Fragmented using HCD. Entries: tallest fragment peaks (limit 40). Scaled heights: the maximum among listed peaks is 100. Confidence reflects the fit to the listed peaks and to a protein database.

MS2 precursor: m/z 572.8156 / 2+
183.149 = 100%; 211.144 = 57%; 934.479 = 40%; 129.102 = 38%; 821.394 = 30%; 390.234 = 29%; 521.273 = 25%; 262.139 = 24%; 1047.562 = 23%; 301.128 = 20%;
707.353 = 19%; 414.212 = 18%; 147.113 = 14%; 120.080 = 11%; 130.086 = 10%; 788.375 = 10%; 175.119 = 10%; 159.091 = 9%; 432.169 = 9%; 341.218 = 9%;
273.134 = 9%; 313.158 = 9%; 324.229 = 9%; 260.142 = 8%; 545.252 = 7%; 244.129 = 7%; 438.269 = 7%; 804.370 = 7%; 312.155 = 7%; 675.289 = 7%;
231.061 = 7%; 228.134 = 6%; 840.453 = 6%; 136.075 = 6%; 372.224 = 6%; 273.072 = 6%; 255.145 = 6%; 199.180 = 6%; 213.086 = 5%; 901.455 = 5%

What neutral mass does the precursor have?
Subtract 1.00728 from the m/z and multiply the result by 2: 1143.617 Da.

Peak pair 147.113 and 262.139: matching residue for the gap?
They sit 115.026 apart, and that matches aspartate (D) (residue mass 115.027).

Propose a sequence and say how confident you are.
PLLNWMKDK (prob. 0.99)

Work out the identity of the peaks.
129.102	y1-H2O
130.086	y1-NH3
147.113	y1
159.091	imm. W
183.149	a2
211.144	b2
228.134	internal LN
244.129	y2-H2O
260.142	internal MK
262.139	y2
273.134	internal NW-CO
301.128	internal NW
324.229	b3
341.218	internal LLN
372.224	y3-H2O
390.234	y3
414.212	internal LNW
432.169	internal NWM
438.269	b4
521.273	y4
545.252	internal LNWM
707.353	y5
804.370	y6-NH3
821.394	y6
934.479	y7
1047.562	y8

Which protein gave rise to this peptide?
Endoplasmin (HSP90B1, P14625), residues 617 to 625.